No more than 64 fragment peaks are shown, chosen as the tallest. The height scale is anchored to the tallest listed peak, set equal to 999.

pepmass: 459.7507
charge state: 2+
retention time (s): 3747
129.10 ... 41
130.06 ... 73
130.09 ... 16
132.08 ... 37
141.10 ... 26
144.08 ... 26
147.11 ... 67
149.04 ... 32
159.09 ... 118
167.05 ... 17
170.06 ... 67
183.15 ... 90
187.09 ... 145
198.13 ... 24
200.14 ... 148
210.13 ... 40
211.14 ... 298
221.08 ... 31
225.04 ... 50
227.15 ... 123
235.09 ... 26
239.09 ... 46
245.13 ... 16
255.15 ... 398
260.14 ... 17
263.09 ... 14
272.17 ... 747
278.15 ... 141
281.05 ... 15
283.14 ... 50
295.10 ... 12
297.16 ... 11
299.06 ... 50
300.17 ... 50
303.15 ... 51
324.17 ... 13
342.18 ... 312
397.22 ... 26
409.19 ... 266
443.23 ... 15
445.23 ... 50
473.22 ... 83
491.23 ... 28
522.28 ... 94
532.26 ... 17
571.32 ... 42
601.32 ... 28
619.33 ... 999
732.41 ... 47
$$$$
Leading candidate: WIPLMMK
Conf.: near certain
Could also be: none
Theoretical neutral mass: 917.4867 Da; Precursor mass error: +0.2 ppm; Matched intensity: 68%; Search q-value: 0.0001; Protein's organism: Staphylococcus aureus; Observed mass: 917.487 Da
Interpreted peaks:
y5: 619.33
a2: 272.17
int(PLM): 342.18
int(IP): 211.14
y3: 409.19
y2: 278.15
immonium W: 159.09
y4: 522.28
int(IP-CO): 183.15
int(PLMM): 473.22
y1: 147.11
b2: 300.17
y6: 732.41
y1-H2O: 129.10
int(MM-CO): 235.09
b3: 397.22
y2-H2O: 260.14
y1-NH3: 130.09
int(LM): 245.13
int(MM): 263.09

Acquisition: Taxonomy: Staphylococcus aureus. The sample: extract: insoluble protein fraction, trypsin digest. Proteolysis: trypsin. For these measurements the instrument was Q Exactive.